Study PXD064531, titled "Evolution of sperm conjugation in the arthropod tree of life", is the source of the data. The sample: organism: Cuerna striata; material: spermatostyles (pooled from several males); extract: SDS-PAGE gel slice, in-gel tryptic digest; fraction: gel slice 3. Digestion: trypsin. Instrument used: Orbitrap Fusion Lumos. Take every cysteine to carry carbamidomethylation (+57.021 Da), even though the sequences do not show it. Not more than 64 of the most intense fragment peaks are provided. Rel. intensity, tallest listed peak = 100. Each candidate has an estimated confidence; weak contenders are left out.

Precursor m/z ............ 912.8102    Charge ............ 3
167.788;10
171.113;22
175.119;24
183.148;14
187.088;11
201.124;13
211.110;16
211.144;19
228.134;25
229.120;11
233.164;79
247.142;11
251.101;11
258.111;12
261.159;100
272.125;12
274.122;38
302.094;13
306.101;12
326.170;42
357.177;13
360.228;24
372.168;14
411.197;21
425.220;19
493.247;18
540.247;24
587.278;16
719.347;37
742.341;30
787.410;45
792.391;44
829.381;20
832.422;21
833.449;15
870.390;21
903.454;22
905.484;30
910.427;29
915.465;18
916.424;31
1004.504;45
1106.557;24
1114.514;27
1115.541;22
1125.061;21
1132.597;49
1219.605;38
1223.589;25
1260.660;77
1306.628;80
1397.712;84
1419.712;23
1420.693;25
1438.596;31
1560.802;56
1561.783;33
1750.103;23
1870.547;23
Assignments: 175.119 (y1+) | 792.391 (y6+) | 905.484 (y7+) | 1132.597 (y9+) | 1260.660 (y10+) | 1397.712 (y11+) | 1560.802 (y12+) | 1125.061 (y18++) | 261.159 (b2+) | 360.228 (b3+) | 233.164 (a2+) | 326.170 (internal-PLD) | 493.247 (internal-HQNL)
Putative peptide: LFVQPLDYSIYHQNLIFENNIR (strong)
PTMs: none
Calculated monoisotopic mass: 2735.4071 Da
Bond coverage: 10 of 21
Observed mass: 2735.409 Da